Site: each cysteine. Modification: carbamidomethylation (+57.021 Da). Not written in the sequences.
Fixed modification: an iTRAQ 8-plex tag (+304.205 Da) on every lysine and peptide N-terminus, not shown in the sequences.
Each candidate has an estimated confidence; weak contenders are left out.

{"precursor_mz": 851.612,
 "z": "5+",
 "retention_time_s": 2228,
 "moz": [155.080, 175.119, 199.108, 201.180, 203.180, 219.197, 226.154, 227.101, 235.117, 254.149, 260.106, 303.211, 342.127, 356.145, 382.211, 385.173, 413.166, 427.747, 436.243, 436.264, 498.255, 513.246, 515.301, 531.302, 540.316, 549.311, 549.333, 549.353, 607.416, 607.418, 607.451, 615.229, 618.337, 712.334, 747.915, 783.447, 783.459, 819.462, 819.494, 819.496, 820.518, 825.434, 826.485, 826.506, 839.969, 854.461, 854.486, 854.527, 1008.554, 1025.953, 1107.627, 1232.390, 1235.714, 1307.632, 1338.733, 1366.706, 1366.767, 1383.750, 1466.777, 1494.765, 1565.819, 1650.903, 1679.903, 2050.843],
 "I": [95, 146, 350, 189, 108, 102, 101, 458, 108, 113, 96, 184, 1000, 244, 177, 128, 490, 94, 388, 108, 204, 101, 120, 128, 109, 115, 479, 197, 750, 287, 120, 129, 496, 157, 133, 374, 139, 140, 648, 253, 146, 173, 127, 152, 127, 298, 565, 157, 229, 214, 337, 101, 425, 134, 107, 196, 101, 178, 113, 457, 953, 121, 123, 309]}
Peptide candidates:
* MLPHAPGVQMQAIPEDAIPEESGDEDEEDPDKR | 90%
Modified residues: only the fixed ones
Organism: Mus musculus
Observed mass: 4253.024 Da
Annotation: 175.12 -> y1, 607.42 -> y2, 819.50 -> y4, 1307.63 -> y8, 1025.95 -> y15²⁺, 549.33 -> b2, 783.45 -> b4, 854.49 -> b5, 427.75 -> b5²⁺, 1008.55 -> b7, 1107.63 -> b8, 618.34 -> b9²⁺, 1366.71 -> b10, 1494.77 -> b11, 1565.82 -> b12, 839.97 -> b13²⁺, 826.49 -> a5, 1338.73 -> a10, 254.15 -> internal PGV, 342.13 -> internal PED, 356.15 -> internal PEE, 413.17 -> internal PEDA, 513.25 -> internal PGVQM, 615.23 -> internal PEESGD

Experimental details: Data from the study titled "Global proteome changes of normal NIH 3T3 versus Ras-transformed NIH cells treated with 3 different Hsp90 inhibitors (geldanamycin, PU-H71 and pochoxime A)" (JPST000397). The sample was taken from Mus musculus. The sample: material: cultured fibroblast cells; time: 24 h treatment; medium: DMEM with 10% fetal bovine serum; mixed in run: normal NIH-3T3 and Ras-transformed NIH-3T3 cells treated with vehicle (DMSO), geldanamycin, PU-H71 or pochoxime A. Digestion of the proteins employed trypsin. The mass spectrometer was TripleTOF 5600.